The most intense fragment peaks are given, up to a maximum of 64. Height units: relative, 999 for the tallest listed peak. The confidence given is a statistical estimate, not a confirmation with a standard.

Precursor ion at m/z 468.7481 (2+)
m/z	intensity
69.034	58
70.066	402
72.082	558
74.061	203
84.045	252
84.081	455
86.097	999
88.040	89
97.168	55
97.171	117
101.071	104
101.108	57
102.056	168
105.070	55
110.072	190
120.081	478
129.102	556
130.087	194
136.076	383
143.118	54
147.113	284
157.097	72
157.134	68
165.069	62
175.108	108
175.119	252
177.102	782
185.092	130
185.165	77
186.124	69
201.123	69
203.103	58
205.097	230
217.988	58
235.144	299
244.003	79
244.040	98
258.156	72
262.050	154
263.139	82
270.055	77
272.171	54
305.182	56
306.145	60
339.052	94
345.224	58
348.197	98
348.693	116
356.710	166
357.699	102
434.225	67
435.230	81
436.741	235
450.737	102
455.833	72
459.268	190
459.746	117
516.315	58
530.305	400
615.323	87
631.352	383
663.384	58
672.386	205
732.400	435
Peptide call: GFTTANGLR - 99%
Mods: none; Precursor error: -0.9 ppm; Explained intensity: 39%; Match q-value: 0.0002; Neutral mass: 935.482 Da
Labelled peaks:
74.061  Imm-T
86.097  Imm-L/I
120.081  Imm-F
175.119  y1
177.102  a2
205.097  b2
306.145  b3
345.224  y3
357.699  y7-H2O(2+)
459.268  y4
459.746  parent-H2O(2+)
530.305  y5
631.352  y6
732.400  y7

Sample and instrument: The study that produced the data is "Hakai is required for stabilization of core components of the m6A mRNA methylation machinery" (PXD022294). Species sampled: Drosophila melanogaster. Recorded for this sample: strain: S2R+; material: cells; genotype: control knockdown (lacZ dsRNA). For digestion, trypsin was used. Spectra from Q Exactive Plus, fragmentation method HCD.